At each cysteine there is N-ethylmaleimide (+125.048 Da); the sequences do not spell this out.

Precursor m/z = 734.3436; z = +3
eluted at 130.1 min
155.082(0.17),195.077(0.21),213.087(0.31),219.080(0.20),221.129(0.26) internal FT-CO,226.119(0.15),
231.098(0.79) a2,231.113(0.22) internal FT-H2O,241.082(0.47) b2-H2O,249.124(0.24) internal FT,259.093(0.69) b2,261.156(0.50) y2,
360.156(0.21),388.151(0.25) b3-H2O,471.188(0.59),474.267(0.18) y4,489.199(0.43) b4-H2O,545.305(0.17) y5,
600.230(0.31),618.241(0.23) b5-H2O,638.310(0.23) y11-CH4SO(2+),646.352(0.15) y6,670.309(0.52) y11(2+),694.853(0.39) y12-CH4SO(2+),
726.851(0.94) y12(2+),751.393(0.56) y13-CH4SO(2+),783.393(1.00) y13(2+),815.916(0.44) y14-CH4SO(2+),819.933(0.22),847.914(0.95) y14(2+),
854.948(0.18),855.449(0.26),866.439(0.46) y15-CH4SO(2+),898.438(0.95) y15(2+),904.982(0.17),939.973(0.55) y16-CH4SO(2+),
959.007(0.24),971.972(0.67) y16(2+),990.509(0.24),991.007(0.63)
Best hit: EEFTELLRDQM[+15.9949]M[+15.9949]TANVNK, 99%
PTMs: oxidation on M11 and oxidation on M12
Molecular formula: C91H149N25O34S2
Theoretical neutral mass: 2200.0140 Da
Precursor mass error: -2.3 ppm
Intensity explained: 75%
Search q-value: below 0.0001
Neutral mass: 2200.009 Da
Order not fixed by the main ion series: R8-M12, N15-V16, N17-K18

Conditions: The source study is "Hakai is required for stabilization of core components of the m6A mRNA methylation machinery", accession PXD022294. The analysed material came from Drosophila melanogaster. Experimental condition: strain: S2R+; material: cells; genotype: control knockdown (lacZ dsRNA). Cleavage enzyme: trypsin. Instrument and fragmentation method: Q Exactive Plus, HCD.